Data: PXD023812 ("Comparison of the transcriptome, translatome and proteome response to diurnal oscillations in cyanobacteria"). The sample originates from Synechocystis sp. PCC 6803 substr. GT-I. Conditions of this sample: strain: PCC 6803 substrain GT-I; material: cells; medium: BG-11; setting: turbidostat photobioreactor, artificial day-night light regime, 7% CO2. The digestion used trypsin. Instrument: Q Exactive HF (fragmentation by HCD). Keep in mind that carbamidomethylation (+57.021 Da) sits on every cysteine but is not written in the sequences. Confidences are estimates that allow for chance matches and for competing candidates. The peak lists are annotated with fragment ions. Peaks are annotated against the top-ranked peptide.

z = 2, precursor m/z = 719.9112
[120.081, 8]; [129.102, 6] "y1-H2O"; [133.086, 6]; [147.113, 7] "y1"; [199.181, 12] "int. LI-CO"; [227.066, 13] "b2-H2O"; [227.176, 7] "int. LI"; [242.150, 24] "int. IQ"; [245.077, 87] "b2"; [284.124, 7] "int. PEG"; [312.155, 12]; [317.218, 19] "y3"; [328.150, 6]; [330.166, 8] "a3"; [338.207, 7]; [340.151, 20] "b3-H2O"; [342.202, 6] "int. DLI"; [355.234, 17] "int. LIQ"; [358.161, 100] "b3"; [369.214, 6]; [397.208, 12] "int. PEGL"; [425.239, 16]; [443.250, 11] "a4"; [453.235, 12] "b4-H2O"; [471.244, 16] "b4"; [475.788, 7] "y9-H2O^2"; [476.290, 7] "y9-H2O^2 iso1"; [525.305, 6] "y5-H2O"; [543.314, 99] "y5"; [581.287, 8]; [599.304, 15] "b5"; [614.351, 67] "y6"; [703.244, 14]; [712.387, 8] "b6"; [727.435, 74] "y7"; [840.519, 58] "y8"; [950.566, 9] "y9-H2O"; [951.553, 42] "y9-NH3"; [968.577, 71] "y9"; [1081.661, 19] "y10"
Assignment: EDLIQILAPEGLK
Certainty: confident, 99%
PTMs: none
Theoretical neutral mass: 1437.8079 Da
Matched intensity: 91%
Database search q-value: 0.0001
Protein: Sll1367 protein (sll1367, P74544)
Position in protein: 233-245
Taxon: Synechocystis sp.